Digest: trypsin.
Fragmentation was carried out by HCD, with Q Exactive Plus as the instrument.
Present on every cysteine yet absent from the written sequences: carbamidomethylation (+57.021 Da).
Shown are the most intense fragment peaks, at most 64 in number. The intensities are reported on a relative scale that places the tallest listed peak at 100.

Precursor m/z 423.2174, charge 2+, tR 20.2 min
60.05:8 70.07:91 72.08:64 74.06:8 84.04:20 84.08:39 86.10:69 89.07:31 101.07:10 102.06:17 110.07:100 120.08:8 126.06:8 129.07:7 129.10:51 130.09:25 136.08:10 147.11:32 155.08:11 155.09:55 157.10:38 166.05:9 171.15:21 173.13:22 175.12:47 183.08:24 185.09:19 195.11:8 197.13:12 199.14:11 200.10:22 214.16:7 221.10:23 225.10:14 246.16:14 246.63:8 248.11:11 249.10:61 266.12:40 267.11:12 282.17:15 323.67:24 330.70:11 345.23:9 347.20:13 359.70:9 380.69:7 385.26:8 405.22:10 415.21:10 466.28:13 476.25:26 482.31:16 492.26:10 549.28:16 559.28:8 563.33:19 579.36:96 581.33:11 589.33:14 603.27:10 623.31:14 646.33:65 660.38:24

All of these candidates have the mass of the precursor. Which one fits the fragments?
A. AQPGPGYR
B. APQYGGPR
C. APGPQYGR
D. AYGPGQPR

(A)

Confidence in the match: strong
Peaks accounted for: imm(P) at 70.07 | imm(Q-NH3) at 84.04 | imm(Q) at 101.07 | imm(Y) at 136.08 | y1 at 175.12 | b2-NH3 at 183.08 | b2 at 200.10 | y4++ at 246.63 | y6++ at 323.67 | y4 at 492.26 | y5 at 549.28 | y6 at 646.33